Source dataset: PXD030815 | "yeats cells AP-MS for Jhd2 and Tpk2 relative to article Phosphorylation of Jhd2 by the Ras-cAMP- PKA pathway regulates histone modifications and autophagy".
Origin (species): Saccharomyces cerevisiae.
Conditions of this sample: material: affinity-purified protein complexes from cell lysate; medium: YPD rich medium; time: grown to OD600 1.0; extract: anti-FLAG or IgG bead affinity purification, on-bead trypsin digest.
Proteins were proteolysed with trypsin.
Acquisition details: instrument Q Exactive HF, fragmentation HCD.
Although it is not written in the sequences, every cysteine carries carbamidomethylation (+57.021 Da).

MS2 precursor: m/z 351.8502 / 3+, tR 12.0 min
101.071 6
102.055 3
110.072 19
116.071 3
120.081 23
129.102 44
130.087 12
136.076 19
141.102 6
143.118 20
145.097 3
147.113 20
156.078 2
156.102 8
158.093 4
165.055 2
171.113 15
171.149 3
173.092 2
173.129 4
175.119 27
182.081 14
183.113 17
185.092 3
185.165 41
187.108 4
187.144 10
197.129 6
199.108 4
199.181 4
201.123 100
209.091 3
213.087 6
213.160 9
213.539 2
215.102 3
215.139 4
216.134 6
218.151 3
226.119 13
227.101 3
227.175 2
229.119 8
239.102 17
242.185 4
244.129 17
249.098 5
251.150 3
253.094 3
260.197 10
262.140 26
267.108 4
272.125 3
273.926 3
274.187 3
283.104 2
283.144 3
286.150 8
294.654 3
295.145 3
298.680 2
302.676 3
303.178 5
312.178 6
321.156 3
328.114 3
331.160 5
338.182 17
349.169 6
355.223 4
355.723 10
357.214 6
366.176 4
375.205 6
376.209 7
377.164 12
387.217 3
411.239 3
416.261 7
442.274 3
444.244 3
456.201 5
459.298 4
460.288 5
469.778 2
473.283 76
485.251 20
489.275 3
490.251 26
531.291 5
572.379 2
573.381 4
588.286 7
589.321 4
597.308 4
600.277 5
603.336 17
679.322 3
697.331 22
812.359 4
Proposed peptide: IKDPDFYR (very high, 99%)
Modifications: none | Precursor mass error: -0.3 ppm | Backbone bonds with an ion: 6 of 7 | Protein match: THO complex subunit HPR1 (HPR1, P17629) | Location: 466-473 | Organism: Saccharomyces cerevisiae | Measured neutral mass: 1052.529 Da
Labelled peaks:
y1: 175.12
Imm-F: 120.08
y5: 697.33
y3: 485.25
Imm-Y: 136.08
y2: 338.18
b3: 357.21
y5++: 349.17
y4: 600.28
y1-NH3: 158.09
b2: 242.19
y6: 812.36
y2-NH3: 321.16
y5-H2O: 679.32